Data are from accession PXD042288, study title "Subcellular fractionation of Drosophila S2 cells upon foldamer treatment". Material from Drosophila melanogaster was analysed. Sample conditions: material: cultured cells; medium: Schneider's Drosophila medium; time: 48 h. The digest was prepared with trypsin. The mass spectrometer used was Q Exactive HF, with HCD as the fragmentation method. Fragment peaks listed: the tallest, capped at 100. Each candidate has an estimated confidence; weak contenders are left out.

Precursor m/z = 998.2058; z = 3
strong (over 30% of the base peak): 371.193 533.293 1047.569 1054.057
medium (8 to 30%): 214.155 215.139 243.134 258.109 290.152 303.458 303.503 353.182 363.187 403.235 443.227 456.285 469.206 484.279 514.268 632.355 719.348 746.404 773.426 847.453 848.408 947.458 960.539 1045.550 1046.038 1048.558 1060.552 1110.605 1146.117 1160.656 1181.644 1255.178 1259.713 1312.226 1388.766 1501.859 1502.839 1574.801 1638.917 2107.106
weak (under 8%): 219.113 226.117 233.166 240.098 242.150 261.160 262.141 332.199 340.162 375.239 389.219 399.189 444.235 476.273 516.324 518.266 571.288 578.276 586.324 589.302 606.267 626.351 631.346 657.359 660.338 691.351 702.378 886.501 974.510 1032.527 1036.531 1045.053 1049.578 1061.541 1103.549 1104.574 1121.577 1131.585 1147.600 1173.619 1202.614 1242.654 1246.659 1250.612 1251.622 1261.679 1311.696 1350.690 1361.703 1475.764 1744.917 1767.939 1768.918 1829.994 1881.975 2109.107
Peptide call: LEQLFAALPQNEHLEVLSLTNVGLTDK
Estimated confidence: 0.99
Also possible: none close
PTMs: none
Precursor error: +1.3 ppm
Bond coverage: 23 of 26
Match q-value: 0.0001
Measured neutral mass: 2991.596 Da
Order not shown by the fragments: L1-E2, P9-Q10, D26-K27
Fragment assignments:
  1054.057 y19²⁺
  371.193 b3
  533.293 y5
  1047.569 y10
  1160.656 y11
  1181.644 y22²⁺
  1110.605 y20²⁺
  1255.178 y23²⁺
  243.134 b2
  1146.117 y21²⁺
  484.279 b4
  1388.766 y13
  847.453 y8
  1638.917 y15
  2107.106 y19
  363.187 y3
  1501.859 y14
  1259.713 y12
  632.355 y6
  746.404 y7
  773.426 b7
  719.348 int PQNEHL
  1045.550 y19-NH3²⁺
  215.139 a2
  214.155 int QL-CO
  290.152 int FAA
  960.539 y9
  353.182 b3-H2O
  456.285 a4
  469.206 int PQNE
  258.109 int EQ
  403.235 int LFAA
  606.267 int PQNEH
  702.378 b6
  631.346 b5
  1045.053 y19-H2O²⁺
  242.150 int QL
  886.501 b8
  389.219 int QLF
  226.117 int PQ
  1881.975 y17
  262.141 y2
  1311.696 y24²⁺
  261.160 int LF
  476.273 y4
  240.098 int EQ-H2O
  219.113 int FA
  518.266 int EQLF
  340.162 int PQN
  1246.659 y23-NH3²⁺
  332.199 int LFA
  233.166 int LF-CO
  1767.939 y16